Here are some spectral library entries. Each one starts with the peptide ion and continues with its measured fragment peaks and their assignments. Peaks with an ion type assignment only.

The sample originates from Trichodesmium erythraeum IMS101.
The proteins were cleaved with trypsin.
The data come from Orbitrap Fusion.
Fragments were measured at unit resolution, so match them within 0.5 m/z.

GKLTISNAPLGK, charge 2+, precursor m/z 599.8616
129.12 39 y1-H2O
147.06 21 y1
169.04 11 b2-NH3
186.07 49 b2
204.15 20 y2
281.15 31 b3-H2O
299.14 26 b3
396.21 19 y4-H2O
414.26 100 y4
485.34 46 y5
486.36 11 y5 13C
495.22 10 b5-H2O
686.31 57 y7
799.40 50 y8
800.44 15 y8 13C
900.41 49 y9
1013.47 24 y10
Confidence in the match: 99%

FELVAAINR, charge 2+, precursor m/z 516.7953
175.08 13 y1
249.08 55 a2
272.05 9 y2-NH3
277.02 88 b2
289.10 9 y2
372.11 6 b3-H2O
390.05 14 b3
391.09 5 b3 13C
402.28 11 y3
473.15 33 y4
474.12 6 y4 13C
544.23 100 y5
545.22 23 y5 13C
643.30 73 y6
756.41 79 y7
757.35 35 y7 13C
885.41 16 y8
Confidence in the match: 99%